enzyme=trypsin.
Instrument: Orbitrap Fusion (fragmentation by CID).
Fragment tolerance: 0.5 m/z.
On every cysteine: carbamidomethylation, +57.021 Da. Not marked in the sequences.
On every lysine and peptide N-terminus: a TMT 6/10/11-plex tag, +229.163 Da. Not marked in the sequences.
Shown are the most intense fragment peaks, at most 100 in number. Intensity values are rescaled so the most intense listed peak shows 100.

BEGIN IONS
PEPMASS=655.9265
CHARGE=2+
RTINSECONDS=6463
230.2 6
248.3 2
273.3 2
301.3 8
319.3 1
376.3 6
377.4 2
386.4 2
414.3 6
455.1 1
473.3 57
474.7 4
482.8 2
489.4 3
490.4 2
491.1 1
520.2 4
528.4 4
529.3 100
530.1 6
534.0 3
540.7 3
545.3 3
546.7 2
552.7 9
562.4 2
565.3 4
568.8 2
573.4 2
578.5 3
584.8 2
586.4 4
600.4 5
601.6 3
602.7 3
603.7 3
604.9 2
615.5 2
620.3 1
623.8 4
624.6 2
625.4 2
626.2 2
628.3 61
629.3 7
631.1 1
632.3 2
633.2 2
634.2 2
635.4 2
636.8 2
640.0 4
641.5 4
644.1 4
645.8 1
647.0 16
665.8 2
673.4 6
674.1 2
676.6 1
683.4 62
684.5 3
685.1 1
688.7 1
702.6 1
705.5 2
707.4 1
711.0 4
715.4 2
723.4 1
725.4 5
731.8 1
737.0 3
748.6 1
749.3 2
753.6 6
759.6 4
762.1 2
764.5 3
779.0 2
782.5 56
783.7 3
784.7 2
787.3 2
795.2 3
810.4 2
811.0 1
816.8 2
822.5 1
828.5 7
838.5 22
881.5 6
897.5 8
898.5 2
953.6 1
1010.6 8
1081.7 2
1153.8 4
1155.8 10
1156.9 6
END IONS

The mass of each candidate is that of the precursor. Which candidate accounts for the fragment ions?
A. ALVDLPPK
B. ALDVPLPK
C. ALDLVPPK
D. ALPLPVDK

ALDVPLPK (B).

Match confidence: 99%
Explained peaks:
m/z 301.3: b1
m/z 376.3: y1
m/z 377.4: y1 13C
m/z 386.4: a2
m/z 414.3: b2
m/z 473.3: y2
m/z 529.3: b3
m/z 530.1: b3 13C
m/z 586.4: y3
m/z 600.4: a4
m/z 628.3: b4
m/z 629.3: b4 13C
m/z 647.0: prec-H2O 2+
m/z 683.4: y4
m/z 684.5: y4 13C
m/z 725.4: b5
m/z 764.5: y5-H2O
m/z 782.5: y5
m/z 838.5: b6
m/z 897.5: y6
m/z 898.5: y6 13C
m/z 1010.6: y7